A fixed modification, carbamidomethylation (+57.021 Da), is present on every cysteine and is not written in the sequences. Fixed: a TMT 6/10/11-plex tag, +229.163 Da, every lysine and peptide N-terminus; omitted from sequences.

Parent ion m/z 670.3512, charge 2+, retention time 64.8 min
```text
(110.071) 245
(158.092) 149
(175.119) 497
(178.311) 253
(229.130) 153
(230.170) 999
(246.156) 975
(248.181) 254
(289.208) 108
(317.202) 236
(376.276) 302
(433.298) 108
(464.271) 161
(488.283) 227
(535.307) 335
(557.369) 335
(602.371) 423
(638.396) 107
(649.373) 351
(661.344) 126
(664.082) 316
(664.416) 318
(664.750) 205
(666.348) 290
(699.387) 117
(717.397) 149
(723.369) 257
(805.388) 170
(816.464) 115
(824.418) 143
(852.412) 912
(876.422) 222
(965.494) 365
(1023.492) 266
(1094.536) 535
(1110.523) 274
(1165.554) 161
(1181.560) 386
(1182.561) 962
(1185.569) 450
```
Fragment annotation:
tag ion: 230.170
y2+: 246.156
b6+: 852.412
b8+: 1094.536
y1+: 175.119
b7+: 965.494
b3+: 535.307
b4+: 666.348
y9+: 1023.492
b5+: 723.369
b1+: 317.202
y4+: 488.283
y8+: 876.422
y7+: 805.388
b2+: 464.271
y2-NH3+: 229.130
y1-NH3+: 158.092
a6+: 824.418
precursor-H2O++: 661.344
a1+: 289.208
Ranking: {"SFAMGELEAR": "99%"}
Molecular formula: C55[13C]4H95N14[15N]O18S; Theoretical neutral mass: 1338.6805 Da; Precursor error: +5.5 ppm; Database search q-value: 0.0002; Neutral mass: 1338.688 Da; Order taken from the database: none

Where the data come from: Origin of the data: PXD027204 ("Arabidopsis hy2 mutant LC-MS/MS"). Sample origin: Arabidopsis thaliana. The study asks how the phytochromobilin synthase gene HY2 takes part in the salt stress response of Arabidopsis. Seedlings of wild type (Col-4) and the hy2 mutant were treated with 200 mM NaCl or water (mock) for 5 h. Proteins were compared by TMT6-labelled quantitative proteomics with peptide pre-fractionation. Conditions of this sample: strain: Col-4; material: seedlings; genotype: wild type; medium: half-strength Murashige and Skoog, 1% sucrose, agar; fraction: 5. enzyme=trypsin. Note that the data were acquired on Orbitrap Fusion Lumos with HCD fragmentation.